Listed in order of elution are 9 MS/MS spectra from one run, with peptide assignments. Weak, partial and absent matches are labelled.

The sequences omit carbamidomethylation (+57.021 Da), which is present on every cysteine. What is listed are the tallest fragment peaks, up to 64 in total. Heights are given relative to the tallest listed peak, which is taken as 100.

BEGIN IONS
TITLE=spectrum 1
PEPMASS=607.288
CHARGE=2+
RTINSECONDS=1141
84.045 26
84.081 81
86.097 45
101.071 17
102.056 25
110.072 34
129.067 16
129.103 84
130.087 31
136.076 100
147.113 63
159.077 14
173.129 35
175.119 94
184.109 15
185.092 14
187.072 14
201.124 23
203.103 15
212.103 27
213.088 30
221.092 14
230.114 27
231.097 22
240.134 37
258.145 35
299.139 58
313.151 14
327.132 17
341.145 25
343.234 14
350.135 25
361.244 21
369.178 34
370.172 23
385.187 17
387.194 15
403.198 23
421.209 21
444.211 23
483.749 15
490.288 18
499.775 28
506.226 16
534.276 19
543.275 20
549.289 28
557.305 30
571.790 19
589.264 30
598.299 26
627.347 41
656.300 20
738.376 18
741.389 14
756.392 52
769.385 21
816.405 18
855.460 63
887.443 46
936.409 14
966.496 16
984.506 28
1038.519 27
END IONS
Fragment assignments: 147.113 is y1, 343.234 is y3, 816.405 is y7, 887.443 is y8, 327.132 is b2, 129.103 is y1-H2O, 130.087 is y1-NH3, 299.139 is a2, 84.045 is imm Q-NH3, 84.081 is imm K-NH3, 101.071 is imm Q, 136.076 is imm Y
First choice: YYAAQNCPVK (prob. 65%) / another sequence or form (prob. 35%)

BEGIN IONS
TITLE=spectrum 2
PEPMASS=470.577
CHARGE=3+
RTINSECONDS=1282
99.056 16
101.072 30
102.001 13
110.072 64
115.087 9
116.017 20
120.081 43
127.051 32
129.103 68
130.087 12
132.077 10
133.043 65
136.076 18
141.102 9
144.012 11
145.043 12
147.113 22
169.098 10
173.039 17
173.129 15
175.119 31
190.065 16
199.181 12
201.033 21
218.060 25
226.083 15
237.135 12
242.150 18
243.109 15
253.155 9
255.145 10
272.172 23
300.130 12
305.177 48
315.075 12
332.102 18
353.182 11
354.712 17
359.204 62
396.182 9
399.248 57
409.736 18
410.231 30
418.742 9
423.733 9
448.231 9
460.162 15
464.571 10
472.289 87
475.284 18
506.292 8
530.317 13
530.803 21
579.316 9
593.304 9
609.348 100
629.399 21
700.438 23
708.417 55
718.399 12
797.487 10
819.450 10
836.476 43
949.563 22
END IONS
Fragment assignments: 175.119 is y1, 272.172 is y2, 359.204 is y3, 472.289 is y4, 609.348 is y5, 305.177 is y5²⁺, 708.417 is y6, 354.712 is y6²⁺, 836.476 is y7, 418.742 is y7²⁺, 949.563 is y8, 475.284 is y8²⁺, 218.060 is b2, 332.102 is b3, 460.162 is b4, 255.145 is y2-NH3, 819.450 is y7-NH3, 409.736 is y7-H2O²⁺, 410.231 is y7-NH3²⁺, 530.803 is y9-NH3²⁺, 315.075 is b3-NH3, 133.043 is a1, 190.065 is a2, 464.571 is parent-NH3³⁺, 237.135 is internal-VH, 242.150 is internal-QL, 243.109 is internal-NQ, 300.130 is internal-GNQ, 101.072 is imm Q, 110.072 is imm H
First choice: CGNQLQVHLSPR isolated at M+1 (prob. 99%)
Theoretical neutral mass: 1407.7041 Da | Backbone bonds with an ion: 10 of 11 | Residues whose order the peaks leave open: C1-G2

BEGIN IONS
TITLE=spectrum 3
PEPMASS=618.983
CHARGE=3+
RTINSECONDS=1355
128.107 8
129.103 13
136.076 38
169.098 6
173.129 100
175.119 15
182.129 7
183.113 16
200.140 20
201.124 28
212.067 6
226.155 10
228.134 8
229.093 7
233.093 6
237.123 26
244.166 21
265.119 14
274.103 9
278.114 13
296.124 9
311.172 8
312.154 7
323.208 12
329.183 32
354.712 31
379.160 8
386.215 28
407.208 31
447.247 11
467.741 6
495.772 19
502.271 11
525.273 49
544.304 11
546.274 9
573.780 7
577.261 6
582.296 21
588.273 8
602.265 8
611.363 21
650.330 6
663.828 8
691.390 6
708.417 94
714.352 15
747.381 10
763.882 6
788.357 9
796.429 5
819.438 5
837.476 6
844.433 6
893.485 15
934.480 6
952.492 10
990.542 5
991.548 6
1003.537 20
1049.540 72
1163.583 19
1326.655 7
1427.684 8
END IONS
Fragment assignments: 175.119 is y1, 386.215 is y3, 611.363 is y5, 708.417 is y6, 354.712 is y6²⁺, 952.492 is y8, 1049.540 is y9, 525.273 is y9²⁺, 1163.583 is y10, 582.296 is y10²⁺, 1326.655 is y11, 663.828 is y11²⁺, 1427.684 is y12, 714.352 is y12²⁺, 763.882 is y13²⁺, 201.124 is b2, 329.183 is b3, 691.390 is y6-NH3, 934.480 is y8-H2O, 467.741 is y8-H2O²⁺, 573.780 is y10-NH3²⁺, 183.113 is b2-H2O, 311.172 is b3-H2O, 312.154 is b3-NH3, 173.129 is a2, 200.140 is internal-QV-CO, 226.155 is internal-PK, 228.134 is internal-QV, 237.123 is internal-TY-CO, 265.119 is internal-TY, 278.114 is internal-YN, 323.208 is internal-PPK, 379.160 is internal-TYN, 136.076 is imm Y
First choice: SIQVTYNPS(fo)EPPKPNR (prob. 90%)
Theoretical neutral mass: 1853.9272 Da | Backbone bonds with an ion: 11 of 15 | Residues whose order the peaks leave open: S1-I2, S9-E10, P12-K13, P14-N15

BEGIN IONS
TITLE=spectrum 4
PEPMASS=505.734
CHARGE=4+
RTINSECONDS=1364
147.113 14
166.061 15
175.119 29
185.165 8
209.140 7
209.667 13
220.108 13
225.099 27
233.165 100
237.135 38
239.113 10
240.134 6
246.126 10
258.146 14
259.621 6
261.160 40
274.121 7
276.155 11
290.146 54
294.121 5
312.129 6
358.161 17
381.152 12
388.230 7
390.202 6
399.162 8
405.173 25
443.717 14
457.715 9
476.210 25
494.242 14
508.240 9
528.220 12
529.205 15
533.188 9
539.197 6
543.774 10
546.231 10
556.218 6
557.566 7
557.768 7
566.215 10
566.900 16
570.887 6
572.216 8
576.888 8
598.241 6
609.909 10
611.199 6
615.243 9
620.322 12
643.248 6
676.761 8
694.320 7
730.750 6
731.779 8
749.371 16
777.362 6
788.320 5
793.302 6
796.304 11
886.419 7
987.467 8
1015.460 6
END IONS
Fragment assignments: 147.113 is y1, 276.155 is y2, 620.322 is y6, 749.371 is y7, 886.419 is y8, 443.717 is y8²⁺, 987.467 is y9, 494.242 is y9²⁺, 543.774 is y10²⁺, 225.099 is b2, 312.129 is b3, 399.162 is b4, 546.231 is b5, 258.146 is y2-H2O, 294.121 is b3-H2O, 381.152 is b4-H2O, 528.220 is b5-H2O, 643.248 is b6-H2O
First choice: SHSSFS(fo)CLVTHEGSTVEK (prob. 65%) / SHSSFSCLVT(fo)HEGSTVEK (prob. 25%) / another sequence or form (prob. 10%)
Same sequence; the site is what is uncertain.

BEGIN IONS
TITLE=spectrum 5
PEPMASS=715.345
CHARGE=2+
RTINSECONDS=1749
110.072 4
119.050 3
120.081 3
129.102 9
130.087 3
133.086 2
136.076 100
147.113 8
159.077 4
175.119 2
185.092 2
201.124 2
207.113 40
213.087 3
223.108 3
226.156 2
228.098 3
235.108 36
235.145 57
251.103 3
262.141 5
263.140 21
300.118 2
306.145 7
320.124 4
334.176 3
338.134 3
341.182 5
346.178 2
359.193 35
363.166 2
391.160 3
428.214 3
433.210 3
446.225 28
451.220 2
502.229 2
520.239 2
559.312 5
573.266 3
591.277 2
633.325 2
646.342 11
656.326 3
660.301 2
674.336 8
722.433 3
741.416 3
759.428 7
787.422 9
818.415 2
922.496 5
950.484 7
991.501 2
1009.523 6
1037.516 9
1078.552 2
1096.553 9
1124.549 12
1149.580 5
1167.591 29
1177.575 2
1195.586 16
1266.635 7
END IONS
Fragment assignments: 147.113 is y1, 262.141 is y2, 359.193 is y3, 446.225 is y4, 559.312 is y5, 674.336 is y6, 787.422 is y7, 950.484 is y8, 1037.516 is y9, 1124.549 is y10, 1195.586 is y11, 235.108 is b2, 306.145 is b3, 129.102 is y1-H2O, 130.087 is y1-NH3, 341.182 is y3-H2O, 428.214 is y4-H2O, 656.326 is y6-H2O, 1177.575 is y11-H2O, 207.113 is a2, 159.077 is internal-AS, 185.092 is internal-SP, 201.124 is internal-LS, 213.087 is internal-PD, 223.108 is internal-SY-CO, 251.103 is internal-SY, 300.118 is internal-SPD, 320.124 is internal-SSY-H2O, 338.134 is internal-SSY, 451.220 is internal-SSYL, 136.076 is imm Y
First choice: YAASSYLS(fo)LSPDK (prob. 45%) / YAAS(fo)SYLSLSPDK (prob. 30%) / YAASS(fo)YLSLSPDK (prob. 10%)
Same sequence; the site is what is uncertain.

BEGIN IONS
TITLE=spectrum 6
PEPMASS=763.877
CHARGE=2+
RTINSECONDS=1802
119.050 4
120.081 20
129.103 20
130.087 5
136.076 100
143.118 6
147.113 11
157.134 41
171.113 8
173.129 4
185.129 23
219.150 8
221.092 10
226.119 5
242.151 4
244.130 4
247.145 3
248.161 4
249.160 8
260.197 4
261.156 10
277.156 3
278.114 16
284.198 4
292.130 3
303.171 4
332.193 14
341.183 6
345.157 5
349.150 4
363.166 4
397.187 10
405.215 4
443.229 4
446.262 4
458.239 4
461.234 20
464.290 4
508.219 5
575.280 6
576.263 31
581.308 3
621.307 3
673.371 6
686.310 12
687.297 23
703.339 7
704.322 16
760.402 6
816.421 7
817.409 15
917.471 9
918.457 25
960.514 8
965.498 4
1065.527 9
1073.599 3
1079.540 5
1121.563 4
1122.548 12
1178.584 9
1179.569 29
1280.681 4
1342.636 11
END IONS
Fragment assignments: 147.113 is y1, 261.156 is y2, 332.193 is y3, 461.234 is y4, 576.263 is y5, 704.322 is y6, 817.409 is y7, 918.457 is y8, 1065.527 is y9, 1122.548 is y10, 1179.569 is y11, 1342.636 is y12, 185.129 is b2, 405.215 is b4, 129.103 is y1-H2O, 130.087 is y1-NH3, 244.130 is y2-NH3, 443.229 is y4-H2O, 686.310 is y6-H2O, 687.297 is y6-NH3, 157.134 is a2, 221.092 is internal-YG, 242.151 is internal-IQ, 249.160 is internal-LY-CO, 277.156 is internal-LY, 278.114 is internal-YGG, 363.166 is internal-GGFT, 120.081 is imm F, 136.076 is imm Y
First choice: ALYGGFTIQN(deam)EANK (prob. 98%)
Theoretical neutral mass: 1525.7413 Da | Backbone bonds with an ion: 12 of 13 | Residues whose order the peaks leave open: A1-L2

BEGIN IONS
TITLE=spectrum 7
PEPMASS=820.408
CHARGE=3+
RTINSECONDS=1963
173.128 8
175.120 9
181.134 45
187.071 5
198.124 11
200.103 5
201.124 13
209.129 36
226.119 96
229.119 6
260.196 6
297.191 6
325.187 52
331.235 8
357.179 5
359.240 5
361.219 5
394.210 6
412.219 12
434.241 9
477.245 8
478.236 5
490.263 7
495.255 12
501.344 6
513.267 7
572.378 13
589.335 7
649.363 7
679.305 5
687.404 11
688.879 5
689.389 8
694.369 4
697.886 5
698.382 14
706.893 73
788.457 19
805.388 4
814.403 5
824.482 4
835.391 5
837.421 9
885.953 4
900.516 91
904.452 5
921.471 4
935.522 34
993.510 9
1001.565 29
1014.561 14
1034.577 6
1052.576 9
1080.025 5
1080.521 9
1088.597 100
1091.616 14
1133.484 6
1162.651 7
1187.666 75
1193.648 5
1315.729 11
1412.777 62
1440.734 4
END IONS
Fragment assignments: 260.196 is y2, 331.235 is y3, 501.344 is y5, 572.378 is y6, 687.404 is y7, 788.457 is y8, 935.522 is y9, 1034.577 is y10, 1091.616 is y11, 1162.651 is y12, 1440.734 is y14, 1080.025 is y22²⁺, 187.071 is b2, 357.179 is b4, 1133.484 is b12, 814.403 is parent-NH3³⁺, 1080.521 is y22²⁺ M+1
First choice: ADIGCTAGSGKDYAGVFTDAGLALK isolated at M+1 (prob. 90%)
Theoretical neutral mass: 2457.1846 Da | Backbone bonds with an ion: 15 of 24 | Residues whose order the peaks leave open: A1-D2, C5-K11, G21-L22, L24-K25

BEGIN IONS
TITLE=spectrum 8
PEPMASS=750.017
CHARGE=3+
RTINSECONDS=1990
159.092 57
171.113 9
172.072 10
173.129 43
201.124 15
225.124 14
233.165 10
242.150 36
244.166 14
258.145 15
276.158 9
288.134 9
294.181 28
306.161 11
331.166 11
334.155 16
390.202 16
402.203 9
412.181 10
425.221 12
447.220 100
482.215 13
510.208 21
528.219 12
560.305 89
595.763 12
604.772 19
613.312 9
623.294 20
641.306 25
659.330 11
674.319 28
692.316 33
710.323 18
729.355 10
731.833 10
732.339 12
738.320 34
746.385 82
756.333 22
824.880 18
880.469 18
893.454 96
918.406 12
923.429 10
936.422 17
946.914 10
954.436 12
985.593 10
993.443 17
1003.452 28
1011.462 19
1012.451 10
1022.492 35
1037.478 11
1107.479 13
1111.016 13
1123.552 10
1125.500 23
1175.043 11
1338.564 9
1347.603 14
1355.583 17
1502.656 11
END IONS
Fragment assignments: 276.158 is y2, 390.202 is y3, 447.220 is y4, 560.305 is y5, 746.385 is y6, 893.454 is y7, 1022.492 is y8, 1123.552 is y9, 528.219 is b5, 641.306 is b6, 756.333 is b7, 954.436 is b9, 1011.462 is b10, 1125.500 is b11, 1355.583 is b13, 1502.656 is b14, 258.145 is y2-H2O, 729.355 is y6-NH3, 510.208 is b5-H2O, 623.294 is b6-H2O, 738.320 is b7-H2O, 936.422 is b9-H2O, 993.443 is b10-H2O, 1107.479 is b11-H2O, 604.772 is b12-H2O²⁺, 1338.564 is b13-NH3, 613.312 is a6, 171.113 is internal-LG, 172.072 is internal-GN, 306.161 is internal-FW-CO, 334.155 is internal-FW, 159.092 is imm W
First choice: EGFGHLS(fo)PTGNTEFWLGNEK (prob. 90%)
Theoretical neutral mass: 2247.0233 Da | Backbone bonds with an ion: 13 of 19 | Residues whose order the peaks leave open: E1-H5, P8-T9, E19-K20

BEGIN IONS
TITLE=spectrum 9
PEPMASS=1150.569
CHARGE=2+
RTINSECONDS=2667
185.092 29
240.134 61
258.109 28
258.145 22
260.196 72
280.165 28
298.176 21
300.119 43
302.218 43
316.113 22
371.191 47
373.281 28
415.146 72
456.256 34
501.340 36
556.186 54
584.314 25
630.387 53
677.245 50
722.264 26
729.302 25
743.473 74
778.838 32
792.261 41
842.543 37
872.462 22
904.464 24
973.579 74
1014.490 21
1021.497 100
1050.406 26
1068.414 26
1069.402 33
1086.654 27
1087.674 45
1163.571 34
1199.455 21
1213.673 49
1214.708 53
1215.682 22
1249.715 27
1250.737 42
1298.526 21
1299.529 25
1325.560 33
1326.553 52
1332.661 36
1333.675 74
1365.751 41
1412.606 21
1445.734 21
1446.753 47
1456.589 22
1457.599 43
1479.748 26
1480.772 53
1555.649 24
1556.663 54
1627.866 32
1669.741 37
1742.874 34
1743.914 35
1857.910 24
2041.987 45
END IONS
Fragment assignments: 260.196 is y2, 373.281 is y3, 501.340 is y4, 630.387 is y5, 743.473 is y6, 842.543 is y7, 973.579 is y8, 1086.654 is y9, 1249.715 is y10, 1479.748 is y12, 258.145 is b2, 1325.560 is b11, 1456.589 is b12, 1555.649 is b13, 240.134 is b2-H2O, 300.119 is internal-PSD, 371.191 is internal-IEQ, 415.146 is internal-PSDD, 677.245 is internal-PSDDFD, 1326.553 is b11 M+1, 1457.599 is b12 M+1, 1556.663 is b13 M+1
First choice: KEPSDDFDDYIMVIEQIIK isolated at M+2 (prob. 99%)
Theoretical neutral mass: 2297.1137 Da | Backbone bonds with an ion: 11 of 18 | Residues whose order the peaks leave open: K1-E2, P3-F7, I18-K19

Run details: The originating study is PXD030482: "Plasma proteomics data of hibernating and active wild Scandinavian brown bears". The material is from Ursus arctos arctos. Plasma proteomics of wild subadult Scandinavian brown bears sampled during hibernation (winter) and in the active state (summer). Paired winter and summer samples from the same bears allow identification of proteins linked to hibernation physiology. Protease used: trypsin. MS instrument: Q Exactive HF | fragmentation: HCD.